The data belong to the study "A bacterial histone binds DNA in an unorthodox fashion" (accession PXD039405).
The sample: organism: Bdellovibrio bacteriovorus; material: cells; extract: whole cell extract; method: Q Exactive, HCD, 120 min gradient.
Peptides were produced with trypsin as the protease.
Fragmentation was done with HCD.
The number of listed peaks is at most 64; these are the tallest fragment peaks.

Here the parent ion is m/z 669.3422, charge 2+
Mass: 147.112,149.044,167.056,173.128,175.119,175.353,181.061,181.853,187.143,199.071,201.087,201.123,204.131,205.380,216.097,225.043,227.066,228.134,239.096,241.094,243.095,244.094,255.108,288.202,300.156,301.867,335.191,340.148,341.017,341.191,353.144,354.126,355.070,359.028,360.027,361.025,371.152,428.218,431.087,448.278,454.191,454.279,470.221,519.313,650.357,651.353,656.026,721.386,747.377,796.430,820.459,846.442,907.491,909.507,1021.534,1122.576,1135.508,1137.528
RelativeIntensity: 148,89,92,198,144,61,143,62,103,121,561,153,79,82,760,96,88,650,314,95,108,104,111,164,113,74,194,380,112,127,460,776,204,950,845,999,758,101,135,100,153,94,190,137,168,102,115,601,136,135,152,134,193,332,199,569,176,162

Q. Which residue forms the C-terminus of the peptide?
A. Lysine, K.

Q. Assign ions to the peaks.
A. [(216.097, "b2"), (721.386, "y7"), (1122.576, "y11"), (1021.534, "y10"), (335.191, "y3"), (907.491, "y9"), (650.357, "y6"), (820.459, "y8"), (147.112, "y1"), (519.313, "y5"), (199.071, "b2-NH3"), (448.278, "y4")]

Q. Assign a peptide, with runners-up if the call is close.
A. SQTNSVAMAITSK (prob. 0.99)

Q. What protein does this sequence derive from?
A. ATP synthase subunit b (atpF, A0A1Z3N3P3, Bdellovibrio bacteriovorus), residues 128 to 140.

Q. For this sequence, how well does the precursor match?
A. The calculated m/z comes out at 669.3401, for an error of +3.1 ppm.